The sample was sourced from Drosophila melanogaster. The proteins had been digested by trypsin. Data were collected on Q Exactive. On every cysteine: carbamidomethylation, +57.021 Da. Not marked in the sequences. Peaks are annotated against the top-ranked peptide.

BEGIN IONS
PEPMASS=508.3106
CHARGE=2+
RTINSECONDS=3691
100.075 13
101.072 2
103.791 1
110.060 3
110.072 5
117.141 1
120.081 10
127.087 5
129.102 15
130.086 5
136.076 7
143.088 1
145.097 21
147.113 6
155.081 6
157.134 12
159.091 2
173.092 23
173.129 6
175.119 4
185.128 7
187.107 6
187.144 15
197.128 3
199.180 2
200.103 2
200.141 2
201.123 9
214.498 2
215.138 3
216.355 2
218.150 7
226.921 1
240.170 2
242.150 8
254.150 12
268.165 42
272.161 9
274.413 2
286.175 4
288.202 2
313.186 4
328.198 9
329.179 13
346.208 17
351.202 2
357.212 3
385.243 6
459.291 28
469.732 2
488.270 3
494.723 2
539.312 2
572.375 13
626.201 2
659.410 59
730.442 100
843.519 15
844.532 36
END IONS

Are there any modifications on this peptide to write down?
The answer is no.

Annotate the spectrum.
101.072: imm. Q, 129.102: y1-H2O, 130.086: y1-NH3, 145.097: a2, 147.113: y1, 155.081: b2-H2O, 157.134: internal-IA-CO, 173.092: b2, 185.128: internal-IA, 187.144: internal-TI-CO, 197.128: internal-TI-H2O, 200.103: internal-QA, 200.141: y2-H2O, 201.123: y2-NH3, 215.138: internal-TI, 218.150: y2, 242.150: internal-LQ, 254.150: internal-IAS-H2O, 268.165: b3-H2O, 272.161: internal-IAS, 286.175: b3, 313.186: internal-LQA, 328.198: y3-H2O, 329.179: y3-NH3, 346.208: y3, 357.212: b4, 385.243: internal-IASI, 459.291: y4, 539.312: b6-H2O, 572.375: y5, 659.410: y6, 730.442: y7

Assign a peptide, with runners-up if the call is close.
1) ATIASILQAK	almost certain, 99%

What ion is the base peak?
Peak m/z 730.442 -> y7: the last 7 residues (ASILQAK), charge 1+.

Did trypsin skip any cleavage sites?
No.

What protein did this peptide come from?
FI06016p (CG15287-RA, B5RIX4), residues 682 to 691 (other genes whose proteins hold it: 1).